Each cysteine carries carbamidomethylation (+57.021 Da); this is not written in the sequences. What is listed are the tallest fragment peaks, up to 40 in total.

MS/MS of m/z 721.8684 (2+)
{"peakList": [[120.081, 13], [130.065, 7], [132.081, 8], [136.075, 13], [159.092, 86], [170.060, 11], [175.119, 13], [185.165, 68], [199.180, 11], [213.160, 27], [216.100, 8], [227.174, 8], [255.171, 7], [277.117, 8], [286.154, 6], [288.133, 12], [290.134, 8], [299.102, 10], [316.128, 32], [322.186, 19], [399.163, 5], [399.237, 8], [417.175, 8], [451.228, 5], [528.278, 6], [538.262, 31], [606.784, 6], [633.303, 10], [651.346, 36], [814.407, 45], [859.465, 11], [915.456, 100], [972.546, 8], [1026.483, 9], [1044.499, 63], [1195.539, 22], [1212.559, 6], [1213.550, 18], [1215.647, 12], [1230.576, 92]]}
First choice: LVWETYLSEFR, probability 0.99
Mods: none | Chemical formula: C69H99N15O19 | Theoretical neutral mass: 1441.7242 Da | Precursor error: -1.3 ppm | Cleavages seen: 9 of 10 | Observed mass: 1441.722 Da
Identified fragments:
120.081 immonium F
136.075 immonium Y
159.092 immonium W
175.119 y1
185.165 a2
213.160 b2
277.117 int. EF
286.154 int. VW
288.133 int. WE-CO
316.128 int. WE
322.186 y2
399.163 int. WET-H2O
399.237 b3
417.175 int. WET
451.228 y3
528.278 b4
538.262 y4
606.784 y9-H2O++
651.346 y5
814.407 y6
915.456 y7
1026.483 y8-H2O
1044.499 y8
1212.559 y9-H2O
1213.550 y9-NH3
1230.576 y9

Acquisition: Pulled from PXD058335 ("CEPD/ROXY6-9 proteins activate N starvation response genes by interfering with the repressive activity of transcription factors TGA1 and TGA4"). Sample origin: Arabidopsis thaliana. Sample conditions: strain: Col-0; material: root; treatment: biotin 150 µM, 1 h; extract: streptavidin pull-down of biotinylated proteins. Proteolytic enzyme: trypsin. Data were collected on Q Exactive HF. Multiply charged fragments may be listed at their singly charged m/z, since the data were charge-deconvoluted.